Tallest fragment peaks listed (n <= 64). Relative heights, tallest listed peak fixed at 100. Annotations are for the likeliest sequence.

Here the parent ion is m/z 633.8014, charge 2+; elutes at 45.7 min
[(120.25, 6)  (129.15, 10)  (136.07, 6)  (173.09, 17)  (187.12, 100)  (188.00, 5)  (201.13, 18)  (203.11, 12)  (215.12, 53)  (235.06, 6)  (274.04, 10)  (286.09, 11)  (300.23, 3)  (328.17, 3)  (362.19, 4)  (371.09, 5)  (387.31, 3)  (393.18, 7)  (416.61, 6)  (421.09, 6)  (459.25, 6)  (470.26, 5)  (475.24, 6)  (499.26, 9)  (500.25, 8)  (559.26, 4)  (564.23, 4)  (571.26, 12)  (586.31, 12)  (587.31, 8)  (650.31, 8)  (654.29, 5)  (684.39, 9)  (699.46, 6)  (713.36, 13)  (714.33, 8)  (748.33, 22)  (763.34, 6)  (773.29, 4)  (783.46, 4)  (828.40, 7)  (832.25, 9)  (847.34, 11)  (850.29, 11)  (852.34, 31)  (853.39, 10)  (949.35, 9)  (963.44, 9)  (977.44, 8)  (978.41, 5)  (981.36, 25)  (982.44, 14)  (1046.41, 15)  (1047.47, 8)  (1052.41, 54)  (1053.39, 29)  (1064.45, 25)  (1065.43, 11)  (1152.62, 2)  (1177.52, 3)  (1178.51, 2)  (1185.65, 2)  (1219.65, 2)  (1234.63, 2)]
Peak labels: a2 = 187.12; y2 = 203.11; b2 = 215.12; b3 = 286.09; y6 = 650.31; y7-NH3 = 748.33; b7 = 773.29; y8 = 852.34; y8 isotope = 853.39; a9 = 949.35; y9-H2O = 963.44; b9 = 977.44; b9 isotope = 978.41; y9 = 981.36; y9 isotope = 982.44; b10-H2O = 1046.41; y10 = 1052.41; y10 isotope = 1053.39; b10 = 1064.45; b10 isotope = 1065.43; b11 = 1177.52; b11 isotope = 1178.51
Best hit: DVAESDRGFSLA, probability 99%
Modified residues: none; Calculated mass: 1265.5888 Da; Mass error: -0.4 ppm; Intensity explained: 61%; Bond coverage: 8 of 11; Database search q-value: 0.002; Neutral mass: 1265.588 Da; Peptide ends: one end was not made by the enzyme; Order taken from the database: D1-V2, S5-D6, G8-F9

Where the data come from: Protease for the digest: trypsin. Peptides were fragmented with HCD and the spectra were recorded on Orbitrap Fusion. Fragment tolerance: 0.5 m/z.